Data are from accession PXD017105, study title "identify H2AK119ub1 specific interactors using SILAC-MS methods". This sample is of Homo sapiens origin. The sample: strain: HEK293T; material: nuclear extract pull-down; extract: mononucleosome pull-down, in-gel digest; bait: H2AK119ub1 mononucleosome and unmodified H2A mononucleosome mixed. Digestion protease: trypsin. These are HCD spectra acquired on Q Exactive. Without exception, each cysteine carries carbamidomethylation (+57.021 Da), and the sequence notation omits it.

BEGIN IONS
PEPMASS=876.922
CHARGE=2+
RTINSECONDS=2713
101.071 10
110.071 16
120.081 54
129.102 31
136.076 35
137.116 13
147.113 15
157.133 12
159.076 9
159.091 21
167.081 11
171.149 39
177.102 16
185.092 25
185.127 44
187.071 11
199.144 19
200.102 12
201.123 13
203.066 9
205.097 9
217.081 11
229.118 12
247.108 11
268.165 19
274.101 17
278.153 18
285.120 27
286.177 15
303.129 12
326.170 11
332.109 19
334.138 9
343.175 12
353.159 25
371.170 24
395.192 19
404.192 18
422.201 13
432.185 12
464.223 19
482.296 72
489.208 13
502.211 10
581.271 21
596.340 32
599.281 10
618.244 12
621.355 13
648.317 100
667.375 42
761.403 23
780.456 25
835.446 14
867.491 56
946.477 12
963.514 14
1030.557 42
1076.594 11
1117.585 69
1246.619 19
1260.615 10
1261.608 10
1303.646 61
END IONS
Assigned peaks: 120.081 imm(F) | 136.076 imm(Y) | 159.076 int(GT) | 167.081 int(PS-18) | 177.102 int(GF-28) | 185.092 int(PS) | 185.127 y1 | 187.071 int(GE) | 201.123 int(SL) | 205.097 int(GF) | 217.081 int(ES) | 274.101 int(GES) | 285.120 b4-18 | 303.129 b4 | 334.138 int(FGE) | 432.185 b5-18 | 482.296 y4 | 489.208 b6-18 | 596.340 y5 | 618.244 b7-18 | 667.375 y6 | 780.456 y7 | 867.491 y8 | 1030.557 y9 | 1117.585 y10 | 1246.619 y11 | 1303.646 y12
Likeliest peptide: SGTGFGESYSLANPSIR(+10) (confidence 0.99)
PTMs: a heavy SILAC label on R17 | Calculated monoisotopic mass: 1751.8354 Da | Intensity explained: 53% | Backbone bonds with an ion: 11 of 16 | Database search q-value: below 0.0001 | From protein: Chromatin-remodeling ATPase INO80 (INO80, Q9ULG1) | Species: Homo sapiens | Order not fixed by the main ion series: S1-G4, P14-I16